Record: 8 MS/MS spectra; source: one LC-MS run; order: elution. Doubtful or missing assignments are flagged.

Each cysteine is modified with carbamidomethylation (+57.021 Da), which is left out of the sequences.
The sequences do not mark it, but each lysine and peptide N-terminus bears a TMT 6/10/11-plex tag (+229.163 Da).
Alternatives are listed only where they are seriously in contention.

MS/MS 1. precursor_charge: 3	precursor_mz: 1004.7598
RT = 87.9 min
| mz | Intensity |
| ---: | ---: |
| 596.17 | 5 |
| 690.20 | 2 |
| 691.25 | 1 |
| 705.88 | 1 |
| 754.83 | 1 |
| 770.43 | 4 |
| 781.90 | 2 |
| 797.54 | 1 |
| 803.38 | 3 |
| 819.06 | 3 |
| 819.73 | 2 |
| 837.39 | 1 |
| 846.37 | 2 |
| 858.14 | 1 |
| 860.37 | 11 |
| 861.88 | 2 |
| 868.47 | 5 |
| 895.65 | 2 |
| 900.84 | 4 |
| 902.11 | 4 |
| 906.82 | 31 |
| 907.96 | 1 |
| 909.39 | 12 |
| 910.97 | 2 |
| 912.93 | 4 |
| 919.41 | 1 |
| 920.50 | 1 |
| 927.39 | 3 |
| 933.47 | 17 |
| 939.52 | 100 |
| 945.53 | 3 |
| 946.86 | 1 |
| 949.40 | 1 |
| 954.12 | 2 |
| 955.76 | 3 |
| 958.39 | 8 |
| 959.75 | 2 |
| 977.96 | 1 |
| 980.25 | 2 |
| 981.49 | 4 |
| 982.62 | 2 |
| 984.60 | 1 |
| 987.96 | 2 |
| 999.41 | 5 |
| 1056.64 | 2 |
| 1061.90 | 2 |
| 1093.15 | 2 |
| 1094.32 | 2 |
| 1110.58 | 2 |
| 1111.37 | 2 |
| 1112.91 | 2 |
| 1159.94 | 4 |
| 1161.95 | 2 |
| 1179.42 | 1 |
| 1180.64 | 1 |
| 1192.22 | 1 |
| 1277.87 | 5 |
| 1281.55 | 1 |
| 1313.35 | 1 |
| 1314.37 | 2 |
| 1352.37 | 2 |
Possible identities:
  GPPDFS(+79.97)S(+79.97)DEEREPT(+79.97)PVLGSGASVGR (prob. 95%)
Precursor error: +0.7 ppm
Cleavages seen: 6 of 24
Annotation:
m/z 690.20: y8+
m/z 803.38: y9+ +L
m/z 999.41: y11+ +PV
m/z 910.97: y17++
m/z 909.39: y24+++
m/z 596.17: b4+
m/z 1161.95: b17++
m/z 981.49: y11-H2O+
m/z 1159.94: y21-H3PO4++
m/z 1094.32: b8-H3PO4+
m/z 1352.37: b10-H3PO4+
m/z 819.06: b12-H3PO4++
m/z 958.39: b14-H3PO4++
m/z 691.25: y8+ isotope
m/z 982.62: y11-H2O+ isotope

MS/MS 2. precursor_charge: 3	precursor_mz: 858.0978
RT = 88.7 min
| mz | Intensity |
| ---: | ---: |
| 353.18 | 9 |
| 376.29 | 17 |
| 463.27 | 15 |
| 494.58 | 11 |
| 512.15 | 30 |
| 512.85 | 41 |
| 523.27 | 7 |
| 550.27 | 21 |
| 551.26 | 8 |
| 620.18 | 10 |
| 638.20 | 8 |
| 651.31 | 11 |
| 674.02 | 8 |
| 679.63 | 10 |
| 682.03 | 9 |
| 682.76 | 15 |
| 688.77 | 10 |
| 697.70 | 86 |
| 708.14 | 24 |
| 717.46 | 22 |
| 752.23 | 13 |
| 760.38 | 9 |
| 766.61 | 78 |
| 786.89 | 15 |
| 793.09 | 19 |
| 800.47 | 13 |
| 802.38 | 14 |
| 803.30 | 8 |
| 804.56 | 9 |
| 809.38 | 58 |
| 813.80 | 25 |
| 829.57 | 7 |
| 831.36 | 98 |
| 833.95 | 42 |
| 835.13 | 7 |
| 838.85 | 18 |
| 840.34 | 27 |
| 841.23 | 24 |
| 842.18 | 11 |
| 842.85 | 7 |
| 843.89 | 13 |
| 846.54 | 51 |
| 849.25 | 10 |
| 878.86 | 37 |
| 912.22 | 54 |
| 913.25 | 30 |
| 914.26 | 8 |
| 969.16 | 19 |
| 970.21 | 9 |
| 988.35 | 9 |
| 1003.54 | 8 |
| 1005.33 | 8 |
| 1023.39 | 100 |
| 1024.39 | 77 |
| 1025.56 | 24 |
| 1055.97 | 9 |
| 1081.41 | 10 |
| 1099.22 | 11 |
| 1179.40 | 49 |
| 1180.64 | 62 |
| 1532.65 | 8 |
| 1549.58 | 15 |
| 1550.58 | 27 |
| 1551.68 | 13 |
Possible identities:
  SS(+79.97)EDLAGPLPSSVPSSTTSSK (prob. 85%)
  S(+79.97)SEDLAGPLPSSVPSSTTSSK (prob. 10%)
Precursor error: -0.3 ppm
Cleavages seen: 10 of 20
Annotation (first sequence):
m/z 463.27: y2+ +SK
m/z 550.27: y3+ +S
m/z 651.31: y4+ +T
m/z 752.23: y5+ +T
m/z 1023.39: y8+ +PSS
m/z 512.15: y8++
m/z 697.70: y12++
m/z 802.38: y14++ +PL
m/z 831.36: y15++ +G
m/z 912.22: b6+
m/z 969.16: b7+ +G
m/z 1179.40: b9+ +PL
m/z 682.76: b11++ +PS
m/z 1549.58: b13+ +SV
m/z 1099.22: b20++
m/z 1005.33: y8-H2O+
m/z 1081.41: b9-H3PO4+
m/z 551.26: y3+ isotope
m/z 913.25: b6+ isotope
m/z 970.21: b7+ isotope
m/z 1024.39: y8+ isotope

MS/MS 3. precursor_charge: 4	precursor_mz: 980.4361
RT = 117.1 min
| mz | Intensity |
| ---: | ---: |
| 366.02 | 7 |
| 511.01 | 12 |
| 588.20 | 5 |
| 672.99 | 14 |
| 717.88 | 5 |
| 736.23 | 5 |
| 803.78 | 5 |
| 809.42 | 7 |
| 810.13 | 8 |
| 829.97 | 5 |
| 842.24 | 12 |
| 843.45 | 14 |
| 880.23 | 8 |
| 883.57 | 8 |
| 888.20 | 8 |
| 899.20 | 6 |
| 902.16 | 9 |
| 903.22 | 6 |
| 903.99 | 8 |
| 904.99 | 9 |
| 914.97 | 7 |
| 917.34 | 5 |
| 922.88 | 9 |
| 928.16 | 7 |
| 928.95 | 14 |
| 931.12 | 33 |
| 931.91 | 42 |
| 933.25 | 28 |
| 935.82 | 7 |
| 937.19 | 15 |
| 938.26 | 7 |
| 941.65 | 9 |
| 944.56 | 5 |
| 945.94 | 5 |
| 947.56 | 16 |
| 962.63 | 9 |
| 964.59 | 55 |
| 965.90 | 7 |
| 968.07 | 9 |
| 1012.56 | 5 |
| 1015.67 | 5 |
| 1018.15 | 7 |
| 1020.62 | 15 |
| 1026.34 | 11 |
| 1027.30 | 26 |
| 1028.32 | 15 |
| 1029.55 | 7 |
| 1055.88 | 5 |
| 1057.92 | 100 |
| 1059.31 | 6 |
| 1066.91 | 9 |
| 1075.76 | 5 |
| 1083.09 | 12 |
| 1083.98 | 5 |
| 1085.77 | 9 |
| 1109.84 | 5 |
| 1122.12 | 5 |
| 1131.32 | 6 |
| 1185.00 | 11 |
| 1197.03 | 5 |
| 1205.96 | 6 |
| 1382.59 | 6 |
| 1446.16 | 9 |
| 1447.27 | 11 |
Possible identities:
  IALESVGQPEEQM(+15.99)ESGN(+0.98)CSGGDDDWTHLS(+79.97)SK (prob. 45%)
  IALESVGQPEEQM(+15.99)ESGNCSGGDDDWTHLSS(+79.97)K as its M+1 isotope (prob. 10%)
  IALESVGQPEEQM(+15.99)ESGNCSGGDDDWTHLS(+79.97)SK as its M+1 isotope (prob. 10%)
  none of these (prob. 35%)
Annotation (first sequence):
m/z 880.23: y5+
m/z 1066.91: y17++
m/z 1382.59: b11+
m/z 965.90: b16++
m/z 883.57: y6-H3PO4+
m/z 945.94: y15-H3PO4++
m/z 1018.15: y17-H3PO4++
m/z 1057.92: y17-H2O++
m/z 964.59: y23+++ or y6-NH3+

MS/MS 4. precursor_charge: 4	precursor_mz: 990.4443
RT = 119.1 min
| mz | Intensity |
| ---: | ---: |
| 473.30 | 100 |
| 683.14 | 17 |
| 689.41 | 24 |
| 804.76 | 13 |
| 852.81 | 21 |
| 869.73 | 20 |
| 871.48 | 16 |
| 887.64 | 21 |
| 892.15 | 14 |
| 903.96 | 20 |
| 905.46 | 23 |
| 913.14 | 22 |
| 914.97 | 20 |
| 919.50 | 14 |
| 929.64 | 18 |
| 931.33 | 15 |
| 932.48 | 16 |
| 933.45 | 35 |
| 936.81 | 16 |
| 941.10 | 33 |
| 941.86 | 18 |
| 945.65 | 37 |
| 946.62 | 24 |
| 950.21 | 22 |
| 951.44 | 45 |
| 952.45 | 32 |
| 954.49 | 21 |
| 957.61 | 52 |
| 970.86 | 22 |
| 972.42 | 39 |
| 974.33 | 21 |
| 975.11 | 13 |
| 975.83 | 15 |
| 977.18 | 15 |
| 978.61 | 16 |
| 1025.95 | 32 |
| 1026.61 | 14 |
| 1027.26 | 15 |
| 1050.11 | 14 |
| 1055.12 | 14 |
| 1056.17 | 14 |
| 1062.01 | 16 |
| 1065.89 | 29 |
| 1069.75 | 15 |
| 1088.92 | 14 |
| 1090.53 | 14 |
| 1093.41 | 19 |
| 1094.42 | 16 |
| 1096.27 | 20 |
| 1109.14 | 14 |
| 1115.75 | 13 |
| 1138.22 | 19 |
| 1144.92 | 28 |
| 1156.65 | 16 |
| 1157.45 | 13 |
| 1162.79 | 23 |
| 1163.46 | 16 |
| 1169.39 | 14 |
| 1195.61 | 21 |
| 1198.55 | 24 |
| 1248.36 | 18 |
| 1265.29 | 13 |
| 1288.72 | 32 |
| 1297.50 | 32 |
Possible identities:
  SEGFELYNNSAQN(+0.98)GSPES(+79.97)PQM(+15.99)PWTEYSEPK (prob. 45%)
  SEGFELYNNSAQNGS(+79.97)PESPQM(+15.99)PWTEYSEPK as its M+1 isotope (prob. 10%)
  SEGFELYNN(+0.98)SAQNGSPES(+79.97)PQM(+15.99)PWTEYSEPK (prob. 5%)
  none of these (prob. 40%)
Annotation (first sequence):
m/z 473.30: y2+ +PK
m/z 689.41: y4+ +SE
m/z 1065.89: y15++
m/z 1138.22: y17++ +GS
m/z 1195.61: y18++ +N(+0.98)
m/z 1169.39: b8+
m/z 914.97: b15++
m/z 1297.50: b21++
m/z 1288.72: b21-H2O++

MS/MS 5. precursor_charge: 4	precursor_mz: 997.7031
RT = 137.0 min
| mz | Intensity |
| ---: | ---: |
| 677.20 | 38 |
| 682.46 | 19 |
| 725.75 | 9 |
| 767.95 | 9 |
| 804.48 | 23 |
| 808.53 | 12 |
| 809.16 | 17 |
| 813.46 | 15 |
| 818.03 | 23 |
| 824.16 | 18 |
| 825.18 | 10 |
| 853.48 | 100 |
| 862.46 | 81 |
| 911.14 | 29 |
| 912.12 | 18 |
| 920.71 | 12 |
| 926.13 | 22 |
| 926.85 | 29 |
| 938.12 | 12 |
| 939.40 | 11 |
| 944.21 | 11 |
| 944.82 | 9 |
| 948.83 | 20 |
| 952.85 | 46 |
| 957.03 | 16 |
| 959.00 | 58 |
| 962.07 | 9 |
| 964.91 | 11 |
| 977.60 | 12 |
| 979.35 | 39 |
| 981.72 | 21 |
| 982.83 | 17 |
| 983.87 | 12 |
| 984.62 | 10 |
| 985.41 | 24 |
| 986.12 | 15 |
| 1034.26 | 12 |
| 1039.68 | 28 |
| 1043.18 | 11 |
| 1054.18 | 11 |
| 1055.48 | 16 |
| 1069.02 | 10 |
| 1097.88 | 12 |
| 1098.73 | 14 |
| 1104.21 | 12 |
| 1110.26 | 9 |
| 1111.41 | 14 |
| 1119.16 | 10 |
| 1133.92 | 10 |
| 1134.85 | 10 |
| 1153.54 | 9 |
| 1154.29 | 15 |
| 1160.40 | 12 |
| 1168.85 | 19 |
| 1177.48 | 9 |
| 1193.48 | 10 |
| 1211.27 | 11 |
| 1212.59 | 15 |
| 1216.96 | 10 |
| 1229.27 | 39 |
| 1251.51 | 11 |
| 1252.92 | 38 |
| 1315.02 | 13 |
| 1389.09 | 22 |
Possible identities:
  STST(+79.97)PNVHMVSTTAPM(+15.99)DSSLMQFTAQSFSTDAAGR as its M+1 isotope (prob. 35%)
  STS(+79.97)TPNVHMVSTTAPM(+15.99)DSSLMQFTAQSFSTDAAGR as its M+1 isotope (prob. 15%)
  S(+79.97)TSTPNVHMVSTTAPMDSSLM(+15.99)QFTAQSFSTDAAGR as its M+1 isotope (prob. 15%)
  ST(+79.97)STPNVHMVSTTAPM(+15.99)DSSLMQFTAQSFSTDAAGR as its M+1 isotope (prob. 5%)
  none of these (prob. 30%)
Annotation (first sequence):
m/z 677.20: y7+
m/z 824.16: y8+ +F
m/z 1110.26: y11+ +AQS
m/z 1211.27: y12+ +T
m/z 952.85: y18++
m/z 682.46: b10++
m/z 725.75: b11++ +S
m/z 862.46: b14++ +TTA
m/z 1315.02: b22++
m/z 979.35: b7-NH3+
m/z 813.46: b14-H3PO4++
m/z 911.14: y9+ or b15++
m/z 825.18: y8+ isotope

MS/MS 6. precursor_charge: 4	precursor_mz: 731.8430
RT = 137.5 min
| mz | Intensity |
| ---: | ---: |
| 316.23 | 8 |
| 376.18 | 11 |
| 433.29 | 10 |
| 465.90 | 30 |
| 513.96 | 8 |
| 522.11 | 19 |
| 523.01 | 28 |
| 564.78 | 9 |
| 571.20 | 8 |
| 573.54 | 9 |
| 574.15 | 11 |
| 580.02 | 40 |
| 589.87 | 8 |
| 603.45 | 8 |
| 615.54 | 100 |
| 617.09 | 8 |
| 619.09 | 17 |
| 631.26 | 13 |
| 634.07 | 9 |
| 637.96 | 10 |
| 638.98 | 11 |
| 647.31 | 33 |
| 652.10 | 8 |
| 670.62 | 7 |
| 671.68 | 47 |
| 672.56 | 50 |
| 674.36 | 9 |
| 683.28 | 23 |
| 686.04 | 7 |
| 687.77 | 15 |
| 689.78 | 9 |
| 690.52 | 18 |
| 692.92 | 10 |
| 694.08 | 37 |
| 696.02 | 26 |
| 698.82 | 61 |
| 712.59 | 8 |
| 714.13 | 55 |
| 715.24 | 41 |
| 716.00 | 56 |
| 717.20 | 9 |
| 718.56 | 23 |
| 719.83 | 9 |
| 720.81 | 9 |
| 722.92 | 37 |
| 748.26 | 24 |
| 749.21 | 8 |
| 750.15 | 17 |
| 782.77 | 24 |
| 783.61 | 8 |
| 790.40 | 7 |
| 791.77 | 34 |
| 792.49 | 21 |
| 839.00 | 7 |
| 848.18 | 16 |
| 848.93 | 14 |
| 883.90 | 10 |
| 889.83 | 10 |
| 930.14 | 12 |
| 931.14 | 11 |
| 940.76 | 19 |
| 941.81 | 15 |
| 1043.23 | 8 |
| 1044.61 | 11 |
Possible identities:
  PMGTDQAIDALSSDFTCS(+79.97)SPTGK (prob. 60%)
  PMGTDQAIDALSSDFTCSS(+79.97)PTGK (prob. 30%)
  PMGTDQAIDALSSDFT(+79.97)CSSPTGK (prob. 5%)
Annotation (first sequence):
m/z 376.18: y1+ +K
m/z 433.29: y2+ +G
m/z 631.26: y4+ +PT
m/z 316.23: y4++
m/z 718.56: y5+ +S
m/z 647.31: y9++
m/z 748.26: y11++ +SD
m/z 791.77: y12++ +S
m/z 883.90: y14++ +AL
m/z 580.02: b9++
m/z 615.54: b10++ +A
m/z 671.68: b11++ +L
m/z 940.76: b16++

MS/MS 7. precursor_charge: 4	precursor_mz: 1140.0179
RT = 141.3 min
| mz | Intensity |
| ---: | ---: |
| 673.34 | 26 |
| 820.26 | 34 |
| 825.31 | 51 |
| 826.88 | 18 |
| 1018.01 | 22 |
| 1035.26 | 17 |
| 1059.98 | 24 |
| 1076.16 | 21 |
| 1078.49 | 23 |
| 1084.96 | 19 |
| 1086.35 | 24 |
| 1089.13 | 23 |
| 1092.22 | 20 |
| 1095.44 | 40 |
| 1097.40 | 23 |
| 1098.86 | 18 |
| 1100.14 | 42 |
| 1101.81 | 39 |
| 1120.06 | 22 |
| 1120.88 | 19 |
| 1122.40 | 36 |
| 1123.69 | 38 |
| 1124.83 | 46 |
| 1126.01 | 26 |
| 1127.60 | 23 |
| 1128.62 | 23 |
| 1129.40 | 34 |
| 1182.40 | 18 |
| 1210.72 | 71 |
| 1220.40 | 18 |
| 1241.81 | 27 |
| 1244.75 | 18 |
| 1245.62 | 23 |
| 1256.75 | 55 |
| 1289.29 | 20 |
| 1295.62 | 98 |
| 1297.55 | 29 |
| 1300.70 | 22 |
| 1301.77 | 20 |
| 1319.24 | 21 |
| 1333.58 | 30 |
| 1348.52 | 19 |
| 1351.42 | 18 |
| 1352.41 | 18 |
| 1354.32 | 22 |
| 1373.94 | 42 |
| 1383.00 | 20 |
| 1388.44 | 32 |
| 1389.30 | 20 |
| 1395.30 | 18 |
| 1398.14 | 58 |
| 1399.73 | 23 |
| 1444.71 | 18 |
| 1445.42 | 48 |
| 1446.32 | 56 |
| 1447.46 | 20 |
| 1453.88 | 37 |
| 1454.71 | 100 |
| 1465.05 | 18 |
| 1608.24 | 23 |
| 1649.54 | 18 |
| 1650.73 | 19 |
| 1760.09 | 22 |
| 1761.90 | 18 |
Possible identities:
  LEDQM(+15.99)QEDREEGSFTEGLS(+79.97)EASLPSGLMEGSAEDAEK as its M+1 isotope (prob. 15%)
  LEDQM(+15.99)QEDREEGS(+79.97)FTEGLSEASLPSGLMEGSAEDAEK as its M+1 isotope (prob. 15%)
  LEDQM(+15.99)QEDREEGSFT(+79.97)EGLSEASLPSGLMEGSAEDAEK as its M+1 isotope (prob. 10%)
  LEDQM(+15.99)QEDREEGSFTEGLSEAS(+79.97)LPSGLMEGSAEDAEK as its M+1 isotope (prob. 10%)
  none of these (prob. 50%)
Annotation (first sequence):
m/z 820.26: y5+
m/z 1295.62: y10+
m/z 1383.00: y24++
m/z 1354.32: b21++
m/z 673.34: y4-H2O+
m/z 1059.98: y19-H3PO4++
m/z 1348.52: b22-H3PO4++
m/z 825.31: b11++ or y14++
m/z 1453.88: b24-H3PO4++ or b23++

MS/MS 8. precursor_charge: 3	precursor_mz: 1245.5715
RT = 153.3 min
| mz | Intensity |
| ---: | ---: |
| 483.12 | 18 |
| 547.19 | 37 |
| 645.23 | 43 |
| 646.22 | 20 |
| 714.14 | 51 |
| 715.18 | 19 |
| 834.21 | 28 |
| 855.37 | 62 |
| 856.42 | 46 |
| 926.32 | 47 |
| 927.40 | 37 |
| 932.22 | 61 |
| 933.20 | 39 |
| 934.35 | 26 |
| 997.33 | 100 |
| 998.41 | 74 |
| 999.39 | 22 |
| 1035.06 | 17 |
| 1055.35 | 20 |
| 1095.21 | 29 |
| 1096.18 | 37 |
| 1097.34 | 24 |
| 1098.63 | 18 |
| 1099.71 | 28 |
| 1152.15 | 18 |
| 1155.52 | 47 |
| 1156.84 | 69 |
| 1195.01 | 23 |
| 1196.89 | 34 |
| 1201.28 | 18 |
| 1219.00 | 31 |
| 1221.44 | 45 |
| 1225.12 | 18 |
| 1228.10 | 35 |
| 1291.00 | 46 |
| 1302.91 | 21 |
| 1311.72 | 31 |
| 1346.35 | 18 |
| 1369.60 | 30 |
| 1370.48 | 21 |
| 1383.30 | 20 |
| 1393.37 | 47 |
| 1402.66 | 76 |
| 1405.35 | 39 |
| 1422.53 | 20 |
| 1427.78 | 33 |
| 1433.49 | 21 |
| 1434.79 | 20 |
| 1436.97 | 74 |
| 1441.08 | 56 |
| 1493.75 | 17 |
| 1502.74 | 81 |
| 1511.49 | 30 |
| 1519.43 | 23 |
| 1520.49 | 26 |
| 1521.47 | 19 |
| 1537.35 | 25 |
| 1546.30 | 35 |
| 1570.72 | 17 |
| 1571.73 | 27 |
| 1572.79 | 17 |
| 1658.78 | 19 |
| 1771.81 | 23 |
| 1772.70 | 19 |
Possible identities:
  VSQTPIAAGTGPNFSLSDLESSSYYSMS(+79.97)PGAM(+15.99)R as its M+1 isotope (prob. 35%)
  VSQ(+0.98)TPIAAGTGPNFSLSDLESSSYYSMS(+79.97)PGAM(+15.99)R (prob. 20%)
  VSQTPIAAGTGPN(+0.98)FSLSDLESSSYYSMS(+79.97)PGAM(+15.99)R (prob. 20%)
  none of these (prob. 25%)
Annotation (first sequence):
m/z 547.19: y5+
m/z 714.14: y6+ +S(+79.97)
m/z 932.22: y8+ +SM
m/z 1095.21: y9+ +Y
m/z 1519.43: y13+
m/z 645.23: b4+
m/z 855.37: b6+ +PI
m/z 926.32: b7+ +A
m/z 1155.52: b10+ +AGT
m/z 1570.72: b14+
m/z 1195.01: b22++
m/z 834.21: y8-H3PO4+
m/z 997.33: y9-H3PO4+ or b8+
m/z 646.22: b4+ isotope
m/z 715.18: y6+ isotope
m/z 933.20: y8+ isotope
m/z 1520.49: y13+ isotope

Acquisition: Source species: Mus musculus. The study asks which genetic factors drive protein phosphorylation across genetically diverse mice. Heart, kidney and liver from one male and one female mouse of each of 58 Collaborative Cross strains were profiled for proteins, phosphopeptides and transcripts. Phosphorylation QTL were mapped and mediation analysis identified kinases and other regulators. Each run is a TMT multiplex of many mice. The sample: strain: Collaborative Cross strains (mixed in multiplex); material: liver; treatment: fasted 6 hours; extract: Fe-NTA phosphopeptide enrichment; multiplexed samples: male and female mice of 58 Collaborative Cross strains plus pooled reference. Digestion was done with trypsin. Fragmentation: CID. The fragment scans are low resolution (about ±0.5 m/z).